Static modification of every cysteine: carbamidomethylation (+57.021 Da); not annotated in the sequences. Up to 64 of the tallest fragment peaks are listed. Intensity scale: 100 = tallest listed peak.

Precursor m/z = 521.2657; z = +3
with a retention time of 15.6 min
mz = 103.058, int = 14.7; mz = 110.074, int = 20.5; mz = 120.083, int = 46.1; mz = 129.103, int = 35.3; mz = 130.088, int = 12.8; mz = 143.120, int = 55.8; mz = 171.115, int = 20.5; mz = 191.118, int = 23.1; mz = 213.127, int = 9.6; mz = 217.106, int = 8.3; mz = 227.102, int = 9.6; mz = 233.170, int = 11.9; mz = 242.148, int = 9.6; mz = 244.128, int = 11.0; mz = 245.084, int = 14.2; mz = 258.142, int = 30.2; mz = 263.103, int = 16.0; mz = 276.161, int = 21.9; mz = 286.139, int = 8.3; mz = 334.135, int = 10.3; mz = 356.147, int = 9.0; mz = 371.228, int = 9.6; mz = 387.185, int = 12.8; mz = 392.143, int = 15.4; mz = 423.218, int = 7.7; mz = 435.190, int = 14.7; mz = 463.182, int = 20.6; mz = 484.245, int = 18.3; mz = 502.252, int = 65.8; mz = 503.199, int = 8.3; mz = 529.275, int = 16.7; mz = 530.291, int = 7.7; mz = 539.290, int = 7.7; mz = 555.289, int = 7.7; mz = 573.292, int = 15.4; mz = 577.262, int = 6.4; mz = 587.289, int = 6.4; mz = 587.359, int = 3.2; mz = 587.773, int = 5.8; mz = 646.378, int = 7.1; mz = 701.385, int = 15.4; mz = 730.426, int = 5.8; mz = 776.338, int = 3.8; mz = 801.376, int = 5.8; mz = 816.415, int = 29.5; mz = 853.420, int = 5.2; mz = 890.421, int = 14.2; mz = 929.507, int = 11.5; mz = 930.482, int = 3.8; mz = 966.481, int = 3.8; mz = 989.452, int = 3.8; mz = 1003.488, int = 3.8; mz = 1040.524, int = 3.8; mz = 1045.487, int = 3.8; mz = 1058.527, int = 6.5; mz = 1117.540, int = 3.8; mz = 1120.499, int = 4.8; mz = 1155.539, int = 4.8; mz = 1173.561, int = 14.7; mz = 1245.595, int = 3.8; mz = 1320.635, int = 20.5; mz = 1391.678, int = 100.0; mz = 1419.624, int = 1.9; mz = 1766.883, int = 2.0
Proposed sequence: AVAFDEIDKAPEEK, probability 90%
Error: +5.2 ppm
Backbone bonds with an ion: 9 of 13
Peaks accounted for:
mz = 103.058, int = 14.7, assignment = none; mz = 110.074, int = 20.5, assignment = none; mz = 120.083, int = 46.1, assignment = imm. F; mz = 129.103, int = 35.3, assignment = y1-H2O; mz = 130.088, int = 12.8, assignment = y1-NH3; mz = 143.120, int = 55.8, assignment = a2; mz = 171.115, int = 20.5, assignment = b2; mz = 191.118, int = 23.1, assignment = none; mz = 213.127, int = 9.6, assignment = none; mz = 217.106, int = 8.3, assignment = none; mz = 227.102, int = 9.6, assignment = internal-PE; mz = 233.170, int = 11.9, assignment = none; mz = 242.148, int = 9.6, assignment = b3; mz = 244.128, int = 11.0, assignment = internal-DK; mz = 245.084, int = 14.2, assignment = none; mz = 258.142, int = 30.2, assignment = y2-H2O; mz = 263.103, int = 16.0, assignment = internal-FD; mz = 276.161, int = 21.9, assignment = none; mz = 286.139, int = 8.3, assignment = none; mz = 334.135, int = 10.3, assignment = none; mz = 356.147, int = 9.0, assignment = internal-PEE; mz = 371.228, int = 9.6, assignment = none; mz = 387.185, int = 12.8, assignment = y3-H2O; mz = 392.143, int = 15.4, assignment = none; mz = 423.218, int = 7.7, assignment = none; mz = 435.190, int = 14.7, assignment = none; mz = 463.182, int = 20.6, assignment = internal-AFDE; mz = 484.245, int = 18.3, assignment = y4-H2O; mz = 502.252, int = 65.8, assignment = y4; mz = 503.199, int = 8.3, assignment = none; mz = 529.275, int = 16.7, assignment = none; mz = 530.291, int = 7.7, assignment = none; mz = 539.290, int = 7.7, assignment = none; mz = 555.289, int = 7.7, assignment = none; mz = 573.292, int = 15.4, assignment = y5; mz = 577.262, int = 6.4, assignment = none; mz = 587.289, int = 6.4, assignment = y10²⁺; mz = 587.359, int = 3.2, assignment = none; mz = 587.773, int = 5.8, assignment = none; mz = 646.378, int = 7.1, assignment = none; mz = 701.385, int = 15.4, assignment = y6; mz = 730.426, int = 5.8, assignment = none; mz = 776.338, int = 3.8, assignment = none; mz = 801.376, int = 5.8, assignment = none; mz = 816.415, int = 29.5, assignment = y7; mz = 853.420, int = 5.2, assignment = none; mz = 890.421, int = 14.2, assignment = none; mz = 929.507, int = 11.5, assignment = y8; mz = 930.482, int = 3.8, assignment = none; mz = 966.481, int = 3.8, assignment = none; mz = 989.452, int = 3.8, assignment = none; mz = 1003.488, int = 3.8, assignment = none; mz = 1040.524, int = 3.8, assignment = y9-H2O; mz = 1045.487, int = 3.8, assignment = none; mz = 1058.527, int = 6.5, assignment = y9; mz = 1117.540, int = 3.8, assignment = none; mz = 1120.499, int = 4.8, assignment = none; mz = 1155.539, int = 4.8, assignment = none; mz = 1173.561, int = 14.7, assignment = y10; mz = 1245.595, int = 3.8, assignment = none; mz = 1320.635, int = 20.5, assignment = y11; mz = 1391.678, int = 100.0, assignment = y12; mz = 1419.624, int = 1.9, assignment = none; mz = 1766.883, int = 2.0, assignment = none

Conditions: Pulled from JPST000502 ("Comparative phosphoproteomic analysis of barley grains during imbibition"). The study asks how after-ripening, which reduces grain dormancy, changes phosphosignaling in barley embryos during water imbibition. Freshly harvested and after-ripened half-grains were imbibed for 0, 1, 3 and 10 h, and the phosphoproteomes of the dissected embryos were compared. Conditions of this sample: organism: Hordeum vulgare; strain: Golden Promise; material: embryo; extract: phosphopeptide enrichment (HAMMOC, titania). Cleaved with trypsin. Mass spectrometer: TripleTOF 5600.